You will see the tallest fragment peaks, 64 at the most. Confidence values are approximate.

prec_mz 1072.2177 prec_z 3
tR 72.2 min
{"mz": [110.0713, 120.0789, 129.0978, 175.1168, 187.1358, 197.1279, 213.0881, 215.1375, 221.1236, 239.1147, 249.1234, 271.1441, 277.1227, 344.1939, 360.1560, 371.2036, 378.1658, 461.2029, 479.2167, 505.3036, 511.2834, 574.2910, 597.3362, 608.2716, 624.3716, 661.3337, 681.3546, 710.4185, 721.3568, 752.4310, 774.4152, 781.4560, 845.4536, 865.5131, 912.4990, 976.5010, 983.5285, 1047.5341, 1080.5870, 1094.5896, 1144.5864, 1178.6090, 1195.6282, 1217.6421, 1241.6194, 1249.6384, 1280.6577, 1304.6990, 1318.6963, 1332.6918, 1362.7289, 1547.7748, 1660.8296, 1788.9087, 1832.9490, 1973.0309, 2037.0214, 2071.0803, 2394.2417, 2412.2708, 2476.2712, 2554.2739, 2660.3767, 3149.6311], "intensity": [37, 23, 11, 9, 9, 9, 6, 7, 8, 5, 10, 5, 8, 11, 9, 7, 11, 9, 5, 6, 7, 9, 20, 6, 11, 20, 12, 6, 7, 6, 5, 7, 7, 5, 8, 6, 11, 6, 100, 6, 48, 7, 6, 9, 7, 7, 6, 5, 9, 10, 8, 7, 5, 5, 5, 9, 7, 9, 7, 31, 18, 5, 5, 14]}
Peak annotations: y1 +R 175.1168, y5 661.3337, y6 +I 774.4152, y7 +A 845.4536, y8 +M 976.5010, y9 +A 1047.5341, y10 +P 1144.5864, y18 2037.0214, y22 2476.2712, b2 +IT 215.1375, b10 1178.6090, b11 +A 1249.6384, b12 +I 1362.7289, b16 1832.9490, b23 2554.2739, y5-CH4SO 597.3362, y6-CH4SO 710.4185, y7-CH4SO 781.4560, y8-CH4SO 912.4990, y9-CH4SO 983.5285, y10-CH4SO 1080.5870, y11-CH4SO 1217.6421, y12-CH4SO 1318.6963, y16-CH4SO 1788.9087, y18-CH4SO 1973.0309, y22-CH4SO 2412.2708, y24-CH4SO 2660.3767, b2-H2O 197.1279, b3-H2O 344.1939, b5-H2O 574.2910, b6-H2O 721.3568, int. FPD 360.1560, int. TFE 378.1658, int. TFPD 461.2029, int. TFET 479.2167, int. PDKVA 511.2834, int. PDKVAI 624.3716, immonium H 110.0713, immonium F 120.0789
Best match: ITFETFPDKVAIQLNDTHPAMAIPELM[Oxidation]R
P(correct): 0.35

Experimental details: Taxon: Acipenser baerii. Sample details: material: seminal plasma; treatment: LH-RH injection. The proteins were cleaved with trypsin. Source instrument: Orbitrap Exploris 480.